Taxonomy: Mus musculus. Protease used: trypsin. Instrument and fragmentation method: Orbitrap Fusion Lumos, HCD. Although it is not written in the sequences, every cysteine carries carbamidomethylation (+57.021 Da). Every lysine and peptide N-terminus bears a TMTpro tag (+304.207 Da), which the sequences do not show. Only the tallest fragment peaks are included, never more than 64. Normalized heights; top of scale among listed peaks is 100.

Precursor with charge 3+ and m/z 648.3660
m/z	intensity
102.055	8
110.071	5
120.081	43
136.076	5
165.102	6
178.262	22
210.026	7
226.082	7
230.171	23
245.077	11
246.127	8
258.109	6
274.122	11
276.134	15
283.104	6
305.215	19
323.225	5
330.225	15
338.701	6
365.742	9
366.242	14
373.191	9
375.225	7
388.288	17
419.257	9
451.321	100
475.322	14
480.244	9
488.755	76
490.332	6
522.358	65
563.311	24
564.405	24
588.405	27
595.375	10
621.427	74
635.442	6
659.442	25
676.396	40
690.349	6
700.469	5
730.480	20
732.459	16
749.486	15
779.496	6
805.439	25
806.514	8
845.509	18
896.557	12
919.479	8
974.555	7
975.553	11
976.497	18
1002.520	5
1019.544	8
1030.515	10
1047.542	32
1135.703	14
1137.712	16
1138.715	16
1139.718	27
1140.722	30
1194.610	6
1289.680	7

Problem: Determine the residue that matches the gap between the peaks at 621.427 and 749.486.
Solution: Between the peaks lies a gap of 128.059, matching glutamine (Q), for which the residue mass is 128.059.

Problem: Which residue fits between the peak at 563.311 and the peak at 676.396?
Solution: The gap comes to 113.085. The residue that fits is leucine or isoleucine (L/I), residue mass 113.084.

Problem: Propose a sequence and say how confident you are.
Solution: NSGIENGAFQGLK
Certainty: 99%
Runners-up: none close

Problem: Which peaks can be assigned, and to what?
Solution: 451.321 y1 +K; 564.405 y2 +L; 621.427 y3 +G; 749.486 y4 +Q; 896.557 y5 +F; 419.257 b1 +N; 563.311 b3 +SG; 676.396 b4 +I; 805.439 b5 +E; 919.479 b6 +N; 976.497 b7 +G; 1047.542 b8 +A; 1194.610 b9 +F; 732.459 y4-NH3; 1030.515 b8-NH3; 1019.544 a8; 276.134 int GAF; 102.055 immonium E; 120.081 immonium F; 305.215 whole tag
Likely interfering peptide: GILAADESTGSIAK (3+, m/z 647.71): 475.322 b2; 522.358 y2; 588.405 b3; 635.442 y3; 659.442 b4; 730.480 b5; 779.496 y5; 845.509 b6; 974.555 b7